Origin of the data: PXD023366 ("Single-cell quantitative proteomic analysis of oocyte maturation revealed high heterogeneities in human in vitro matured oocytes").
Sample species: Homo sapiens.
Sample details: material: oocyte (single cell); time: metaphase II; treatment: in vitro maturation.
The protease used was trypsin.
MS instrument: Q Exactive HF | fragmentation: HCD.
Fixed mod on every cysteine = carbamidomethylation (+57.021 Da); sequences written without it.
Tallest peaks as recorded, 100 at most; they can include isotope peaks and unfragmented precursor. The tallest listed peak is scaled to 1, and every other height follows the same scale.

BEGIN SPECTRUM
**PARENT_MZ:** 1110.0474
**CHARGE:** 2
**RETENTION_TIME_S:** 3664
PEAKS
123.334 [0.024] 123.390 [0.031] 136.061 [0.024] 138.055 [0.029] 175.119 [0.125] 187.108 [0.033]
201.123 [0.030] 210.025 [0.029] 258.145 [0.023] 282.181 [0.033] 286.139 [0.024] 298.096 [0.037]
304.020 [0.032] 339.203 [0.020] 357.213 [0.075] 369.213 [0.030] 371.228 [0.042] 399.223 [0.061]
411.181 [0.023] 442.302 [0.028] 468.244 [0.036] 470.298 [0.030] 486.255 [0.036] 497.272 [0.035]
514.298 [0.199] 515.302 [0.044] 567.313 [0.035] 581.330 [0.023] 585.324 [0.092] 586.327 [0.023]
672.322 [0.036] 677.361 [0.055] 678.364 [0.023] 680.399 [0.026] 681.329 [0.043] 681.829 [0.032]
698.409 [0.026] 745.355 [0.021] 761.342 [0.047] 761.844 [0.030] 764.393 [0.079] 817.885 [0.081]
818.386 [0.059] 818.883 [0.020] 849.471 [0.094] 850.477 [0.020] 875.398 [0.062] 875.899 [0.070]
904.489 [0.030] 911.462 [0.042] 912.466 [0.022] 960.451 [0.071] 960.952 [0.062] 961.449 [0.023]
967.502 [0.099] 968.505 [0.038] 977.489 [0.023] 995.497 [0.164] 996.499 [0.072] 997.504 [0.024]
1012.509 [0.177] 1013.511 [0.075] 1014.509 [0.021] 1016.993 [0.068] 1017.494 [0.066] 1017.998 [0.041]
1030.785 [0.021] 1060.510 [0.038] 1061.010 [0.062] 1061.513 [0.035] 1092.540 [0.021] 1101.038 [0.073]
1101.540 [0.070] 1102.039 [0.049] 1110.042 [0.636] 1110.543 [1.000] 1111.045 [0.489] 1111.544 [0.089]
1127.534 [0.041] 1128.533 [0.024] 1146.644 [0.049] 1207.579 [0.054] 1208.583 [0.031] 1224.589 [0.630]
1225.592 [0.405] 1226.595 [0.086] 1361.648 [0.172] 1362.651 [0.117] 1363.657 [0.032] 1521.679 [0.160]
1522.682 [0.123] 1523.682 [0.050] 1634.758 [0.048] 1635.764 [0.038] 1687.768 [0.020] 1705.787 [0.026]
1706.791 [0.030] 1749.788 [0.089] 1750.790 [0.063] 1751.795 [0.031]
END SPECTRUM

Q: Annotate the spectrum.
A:
m/z 175.12: y1
m/z 514.30: y4
m/z 677.36: y5
m/z 764.39: y6
m/z 911.46: y7
m/z 1012.51: y8
m/z 1127.53: y9
m/z 1224.59: y10
m/z 1361.65: y11
m/z 681.33: y11 2+
m/z 1521.68: y12
m/z 761.34: y12 2+
m/z 1634.76: y13
m/z 817.89: y13 2+
m/z 1749.79: y14
m/z 875.40: y14 2+
m/z 960.45: y16 2+
m/z 1016.99: y17 2+
m/z 1060.51: y18 2+
m/z 187.11: b2
m/z 357.21: b4
m/z 470.30: b5
m/z 585.32: b6
m/z 698.41: b7
m/z 995.50: b9
m/z 1207.58: b11
m/z 1705.79: b15
m/z 497.27: y4-NH3
m/z 672.32: y11-H2O 2+
m/z 282.18: b3-H2O
m/z 339.20: b4-H2O
m/z 567.31: b6-H2O
m/z 680.40: b7-H2O
m/z 977.49: b9-H2O
m/z 1687.77: b15-H2O
m/z 442.30: a5
m/z 967.50: a9
m/z 1101.04: precursor-H2O 2+
m/z 1110.04: precursor 2+
m/z 201.12: internal SL
m/z 258.15: internal SLG
m/z 286.14: internal GID
m/z 298.10: internal CH
m/z 371.23: internal SLGI
m/z 399.22: internal LGID
m/z 411.18: internal ICH
m/z 515.30: y4 isotope
m/z 586.33: b6 isotope
m/z 678.36: y5 isotope
m/z 681.83: y11 2+ isotope
m/z 761.84: y12 2+ isotope
m/z 818.39: y13 2+ isotope
m/z 818.88: y13 2+ 2nd isotope
m/z 875.90: y14 2+ isotope
m/z 912.47: y7 isotope
m/z 960.95: y16 2+ isotope
m/z 961.45: y16 2+ 2nd isotope
m/z 968.51: a9 isotope
m/z 996.50: b9 isotope
m/z 997.50: b9 2nd isotope
m/z 1013.51: y8 isotope
m/z 1014.51: y8 2nd isotope
m/z 1017.49: y17 2+ isotope
m/z 1018.00: y17 2+ 2nd isotope
m/z 1061.01: y18 2+ isotope
m/z 1061.51: y18 2+ 2nd isotope
m/z 1101.54: precursor-H2O 2+ isotope
m/z 1102.04: precursor-H2O 2+ 2nd isotope
m/z 1110.54: precursor 2+ isotope
m/z 1111.05: precursor 2+ 2nd isotope
m/z 1111.54: precursor 2+ 3rd isotope
m/z 1128.53: y9 isotope
m/z 1208.58: b11 isotope
m/z 1225.59: y10 isotope
m/z 1226.60: y10 2nd isotope
m/z 1362.65: y11 isotope
m/z 1363.66: y11 2nd isotope
m/z 1522.68: y12 isotope
m/z 1523.68: y12 2nd isotope
m/z 1635.76: y13 isotope
m/z 1706.79: b15 isotope
m/z 1750.79: y14 isotope
m/z 1751.80: y14 2nd isotope

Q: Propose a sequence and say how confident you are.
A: VSLGIDICHPDTFSYPIER
Probability correct: 99%

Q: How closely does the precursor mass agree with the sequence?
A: theoretical_mz=1110.0437; error=+3.3 ppm.

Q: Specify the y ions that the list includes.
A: y1, y4, y5, y6, y7, y8, y9, y10, y11, y12, y13, y14, y16, y17 and y18.

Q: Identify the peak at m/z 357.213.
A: The peak at m/z 357.213 is assigned to b4, which represents the first 4 residues (VSLG), charge 1+.